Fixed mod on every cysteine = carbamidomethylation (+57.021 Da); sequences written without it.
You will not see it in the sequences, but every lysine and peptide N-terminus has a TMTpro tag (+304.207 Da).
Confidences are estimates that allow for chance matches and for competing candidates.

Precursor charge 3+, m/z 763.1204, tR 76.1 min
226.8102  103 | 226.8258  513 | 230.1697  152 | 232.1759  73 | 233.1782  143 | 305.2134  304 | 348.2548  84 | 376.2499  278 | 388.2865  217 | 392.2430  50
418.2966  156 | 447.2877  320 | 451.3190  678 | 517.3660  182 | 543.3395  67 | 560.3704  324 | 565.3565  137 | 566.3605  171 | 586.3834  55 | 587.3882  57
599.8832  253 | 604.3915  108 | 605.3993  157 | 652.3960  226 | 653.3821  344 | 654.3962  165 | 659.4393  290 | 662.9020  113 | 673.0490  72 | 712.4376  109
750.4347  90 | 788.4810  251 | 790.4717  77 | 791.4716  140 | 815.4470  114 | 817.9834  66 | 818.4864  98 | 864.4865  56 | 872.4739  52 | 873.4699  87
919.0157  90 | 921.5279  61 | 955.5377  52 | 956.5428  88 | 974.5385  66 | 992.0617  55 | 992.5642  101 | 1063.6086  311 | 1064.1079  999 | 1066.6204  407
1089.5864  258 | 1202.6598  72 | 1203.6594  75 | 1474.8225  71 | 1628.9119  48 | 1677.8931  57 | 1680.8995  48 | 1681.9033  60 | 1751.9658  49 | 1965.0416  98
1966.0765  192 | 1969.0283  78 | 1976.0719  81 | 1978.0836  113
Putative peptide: AALVEWDLKSDK, near certain, 99%
Theoretical neutral mass: 2286.3405 Da
Precursor error: -0.5 ppm
Intensity explained: 40%
Backbone bonds with an ion: 9 of 11
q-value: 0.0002
Measured neutral mass: 2286.339 Da
Order not fixed by the main ion series: W6-D7, S10-D11
Peak identities: intact tag at 305.2134; a1 at 348.2548; b1 at 376.2499; b2 at 447.2877; y1 at 451.3190; y4^2 at 543.3395; b3 at 560.3704; y5^2 at 599.8832; y3 at 653.3821; b4 at 659.4393; y7^2 at 750.4347; b5 at 788.4810; b9^2 at 817.9834; b9^2 13C at 818.4864; y9^2 at 864.4865; b11^2 at 919.0157; y11^2 at 956.5428; b7 at 1089.5864; b8 at 1202.6598; b8 13C at 1203.6594; y8 at 1628.9119

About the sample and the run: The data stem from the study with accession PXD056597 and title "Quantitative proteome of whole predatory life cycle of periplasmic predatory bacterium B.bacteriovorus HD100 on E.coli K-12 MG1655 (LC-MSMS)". Source organism: Bdellovibrio bacteriovorus HD100. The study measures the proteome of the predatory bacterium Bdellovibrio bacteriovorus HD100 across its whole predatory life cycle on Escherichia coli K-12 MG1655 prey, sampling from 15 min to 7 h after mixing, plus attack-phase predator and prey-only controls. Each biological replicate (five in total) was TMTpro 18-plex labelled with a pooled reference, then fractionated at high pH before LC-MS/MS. Recorded for this sample: strain: HD100 and K-12 MG1655; material: cell pellet; genotype: wild type; medium: Ca/HEPES buffer. The digestion used trypsin. Acquisition was done on Orbitrap Fusion Lumos.